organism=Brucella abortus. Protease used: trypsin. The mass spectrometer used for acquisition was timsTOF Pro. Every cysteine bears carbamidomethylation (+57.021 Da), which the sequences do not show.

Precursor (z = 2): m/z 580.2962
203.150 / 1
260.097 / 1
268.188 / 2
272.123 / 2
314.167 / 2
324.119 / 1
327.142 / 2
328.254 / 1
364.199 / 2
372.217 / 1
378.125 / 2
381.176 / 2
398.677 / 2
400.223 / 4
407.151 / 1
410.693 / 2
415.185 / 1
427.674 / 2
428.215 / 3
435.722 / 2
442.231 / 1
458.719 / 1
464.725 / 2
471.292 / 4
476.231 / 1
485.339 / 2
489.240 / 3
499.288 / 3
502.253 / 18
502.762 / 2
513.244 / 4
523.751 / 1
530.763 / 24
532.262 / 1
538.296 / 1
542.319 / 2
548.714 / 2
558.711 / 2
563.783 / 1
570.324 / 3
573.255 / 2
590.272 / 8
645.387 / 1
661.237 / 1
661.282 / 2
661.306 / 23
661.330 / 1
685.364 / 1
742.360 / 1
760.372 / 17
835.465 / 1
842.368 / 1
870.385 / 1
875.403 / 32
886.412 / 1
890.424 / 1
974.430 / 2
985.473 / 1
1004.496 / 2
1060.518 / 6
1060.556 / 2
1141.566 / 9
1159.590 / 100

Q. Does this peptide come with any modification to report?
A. Negative.

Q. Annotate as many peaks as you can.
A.
y3 +WDR	476.231
y4 +N	590.272
y5 +A	661.306
y6 +V	760.372
y7 +D	875.403
y8 2+ +K	502.253
y9 +G	1060.518
y9 2+	530.763
b4	400.223
b5 +V	499.288
b6 +A	570.324
b8 2+ +NW	435.722
b9 +D	985.473
y6-H2O	742.360
a5	471.292
precursor	1159.590

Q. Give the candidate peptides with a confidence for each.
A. VGKDVANWDR, firm, 99%

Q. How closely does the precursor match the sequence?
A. Calculated m/z 580.2964 implies an error of -0.3 ppm.

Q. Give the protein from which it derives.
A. RbsB-2, ribose ABC transporter, periplasmic D-ribose-binding protein (rbsB-2, Q578Y0), residues 184 to 193.